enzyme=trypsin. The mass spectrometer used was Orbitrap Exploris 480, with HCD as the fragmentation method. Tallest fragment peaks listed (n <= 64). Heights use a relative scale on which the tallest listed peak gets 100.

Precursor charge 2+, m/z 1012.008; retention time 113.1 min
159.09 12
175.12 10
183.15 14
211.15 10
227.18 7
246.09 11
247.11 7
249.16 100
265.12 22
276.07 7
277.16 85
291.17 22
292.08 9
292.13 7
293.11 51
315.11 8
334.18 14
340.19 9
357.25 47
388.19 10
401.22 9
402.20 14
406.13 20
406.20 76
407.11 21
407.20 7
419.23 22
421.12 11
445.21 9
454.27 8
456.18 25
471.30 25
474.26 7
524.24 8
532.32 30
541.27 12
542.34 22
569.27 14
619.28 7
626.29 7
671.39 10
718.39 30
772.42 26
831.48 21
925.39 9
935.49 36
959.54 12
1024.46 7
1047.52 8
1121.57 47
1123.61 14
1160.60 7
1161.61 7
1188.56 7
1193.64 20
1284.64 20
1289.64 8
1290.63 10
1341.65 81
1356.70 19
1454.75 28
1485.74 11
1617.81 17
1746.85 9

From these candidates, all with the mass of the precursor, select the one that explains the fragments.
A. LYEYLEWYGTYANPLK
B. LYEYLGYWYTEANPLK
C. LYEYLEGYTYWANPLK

Best fit: B
Count the b and y ions that match: 10 for A, 14 for B and 10 for C.

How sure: high
Peak labels:
159.09 imm. W
183.15 int(PL-28)
211.15 int(PL)
247.11 int(YT-18)
249.16 a2
265.12 int(YT)
277.16 b2
293.11 int(YE)
334.18 int(YLG)
357.25 y3
388.19 b3-18
406.20 b3
454.27 y4-17
456.18 int(YEY)
471.30 y4
541.27 a4
542.34 y5
569.27 b4
772.42 y7
935.49 y8
1121.57 y9
1284.64 y10
1341.65 y11
1454.75 y12
1617.81 y13
1746.85 y14
Probable second peptide in the scan: MNC(cam)MEYAYQLWLQGSK, charge 2, m/z 1011.46; its peaks: b2 246.09, y3 291.17, b3 406.13, y4 419.23, y5 532.32, y6 718.39, y7 831.48, y8 959.54, y10 1193.64, y11 1356.70, y12 1485.74